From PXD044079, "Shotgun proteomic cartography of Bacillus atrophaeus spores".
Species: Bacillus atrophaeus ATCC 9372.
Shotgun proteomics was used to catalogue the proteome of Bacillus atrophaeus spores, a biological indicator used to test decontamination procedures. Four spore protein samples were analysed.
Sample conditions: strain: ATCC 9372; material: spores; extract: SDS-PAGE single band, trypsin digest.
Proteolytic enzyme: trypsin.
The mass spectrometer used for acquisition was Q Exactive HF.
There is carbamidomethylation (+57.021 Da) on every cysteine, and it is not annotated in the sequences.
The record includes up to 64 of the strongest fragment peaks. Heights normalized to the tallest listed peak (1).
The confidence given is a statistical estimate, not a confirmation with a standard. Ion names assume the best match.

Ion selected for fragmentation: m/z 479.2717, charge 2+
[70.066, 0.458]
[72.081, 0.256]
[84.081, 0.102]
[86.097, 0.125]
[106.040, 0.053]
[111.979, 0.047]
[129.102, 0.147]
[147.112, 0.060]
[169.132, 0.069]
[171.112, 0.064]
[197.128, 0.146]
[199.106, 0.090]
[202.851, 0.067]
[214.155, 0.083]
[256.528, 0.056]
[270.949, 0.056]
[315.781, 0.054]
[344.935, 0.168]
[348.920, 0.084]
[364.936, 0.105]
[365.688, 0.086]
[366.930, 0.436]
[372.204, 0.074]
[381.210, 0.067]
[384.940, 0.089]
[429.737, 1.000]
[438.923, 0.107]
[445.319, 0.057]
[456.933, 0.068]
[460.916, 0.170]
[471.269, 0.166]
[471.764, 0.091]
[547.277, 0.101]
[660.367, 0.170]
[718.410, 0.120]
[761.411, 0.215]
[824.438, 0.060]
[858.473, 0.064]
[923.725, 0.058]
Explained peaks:
147.112	y(1)
547.277	y(4)
660.367	y(5)
761.411	y(6)
381.210	y(6)++
858.473	y(7)
429.737	y(7)++
197.128	b(2)
129.102	y(1)-H2O
372.204	y(6)-H2O++
169.132	a(2)
171.112	int(PT-CO)
199.106	int(PT)
70.066	immonium P
72.081	immonium V
84.081	immonium K-NH3
86.097	immonium L/I
Match: VPTIDREK
Conf.: near certain, 99%
Runners-up: n/a
Modified residues: none
Molecular formula: C41H72N12O14
Error: -0.3 ppm
Explained intensity: 58%
Cleavages seen: 5 of 7
Species: Bacillus atrophaeus
Neutral mass: 956.529 Da